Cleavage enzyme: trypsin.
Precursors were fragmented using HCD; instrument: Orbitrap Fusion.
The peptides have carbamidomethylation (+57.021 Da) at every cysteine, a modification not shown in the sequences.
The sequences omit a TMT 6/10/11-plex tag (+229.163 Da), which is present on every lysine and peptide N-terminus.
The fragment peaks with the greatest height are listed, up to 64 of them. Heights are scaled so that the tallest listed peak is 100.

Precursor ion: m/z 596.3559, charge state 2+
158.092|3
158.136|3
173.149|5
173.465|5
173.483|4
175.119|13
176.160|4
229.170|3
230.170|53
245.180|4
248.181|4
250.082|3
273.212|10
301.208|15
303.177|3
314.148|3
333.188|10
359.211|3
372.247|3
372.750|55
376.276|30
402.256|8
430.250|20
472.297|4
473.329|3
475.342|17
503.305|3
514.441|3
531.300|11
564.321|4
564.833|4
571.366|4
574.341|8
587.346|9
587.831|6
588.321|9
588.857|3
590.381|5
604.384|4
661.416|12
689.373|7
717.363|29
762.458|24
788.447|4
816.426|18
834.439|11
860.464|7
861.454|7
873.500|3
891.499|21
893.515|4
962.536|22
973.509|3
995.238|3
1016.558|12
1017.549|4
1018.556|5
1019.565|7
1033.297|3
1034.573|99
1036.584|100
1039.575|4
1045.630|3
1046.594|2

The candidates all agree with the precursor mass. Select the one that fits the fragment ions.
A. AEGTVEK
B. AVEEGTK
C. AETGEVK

AETGEVK, labeled C. Per candidate, the matched b and y ions number 8 for A, 4 for B and 12 for C.

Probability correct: 99%
Explained peaks: 230.170 is cleaved tag, 273.212 is a1, 301.208 is b1, 376.276 is y1, 402.256 is a2, 430.250 is b2, 475.342 is y2, 503.305 is a3, 531.300 is b3, 587.346 is p-H2O^2+, 588.321 is b4, 604.384 is y3, 661.416 is y4, 717.363 is b5, 762.458 is y5, 816.426 is b6, 891.499 is y6